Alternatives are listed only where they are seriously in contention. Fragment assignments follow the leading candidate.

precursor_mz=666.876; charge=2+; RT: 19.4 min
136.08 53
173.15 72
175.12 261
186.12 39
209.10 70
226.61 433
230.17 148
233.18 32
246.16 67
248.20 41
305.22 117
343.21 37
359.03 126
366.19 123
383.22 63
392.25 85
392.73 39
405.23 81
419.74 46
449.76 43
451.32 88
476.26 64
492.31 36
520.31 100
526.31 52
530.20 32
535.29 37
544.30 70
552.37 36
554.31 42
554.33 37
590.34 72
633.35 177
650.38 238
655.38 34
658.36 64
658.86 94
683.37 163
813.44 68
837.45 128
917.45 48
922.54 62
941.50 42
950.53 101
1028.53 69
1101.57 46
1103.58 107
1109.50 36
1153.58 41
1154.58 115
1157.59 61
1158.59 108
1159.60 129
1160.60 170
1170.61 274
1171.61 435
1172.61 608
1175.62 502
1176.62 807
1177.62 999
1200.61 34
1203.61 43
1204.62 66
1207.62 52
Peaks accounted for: 175.12 (y1 +R), 246.16 (y2 +A), 383.22 (y3 +H), 650.38 (y6 +PGL), 813.44 (y7 +Y), 941.50 (y8 +Q), 392.25 (b1 +[TMTpro]-S), 520.31 (b2 +Q), 683.37 (b3 +Y), 837.45 (b5 +PG), 950.53 (b6 +L), 544.30 (b7(2+) +H), 366.19 (y3-17), 633.35 (y6-17), 535.29 (b7-18(2+)), 492.31 (a2), 655.38 (a3), 922.54 (a6), 658.36 (parent-17(2+)), 405.23 (int(PGLH)), 476.26 (int(PGLHA)), 136.08 (imm. Y), 305.22 (cleaved tag), 658.86 (parent-17(2+) isotope)
Best hit: [TMTpro]-SQYPGLHAR (high)
Formula: C53[13C]7H94N16[15N]2O16
Monoisotopic mass: 1331.7271 Da
Matched intensity: 27%
Cleavages seen: 7 of 8
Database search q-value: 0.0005
Source protein: Alpha-mannosidase 2C1 (Man2c1, Q91W89)
Species: Mus musculus
Precursor neutral mass: 1331.737 Da

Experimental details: Taxonomy: Mus musculus. Sample conditions: run type: fraction series; material: neocortex; fraction: basic pH fraction 64. Digest: trypsin. Tandem mass spectra were obtained on Orbitrap Exploris 480 by means of HCD fragmentation.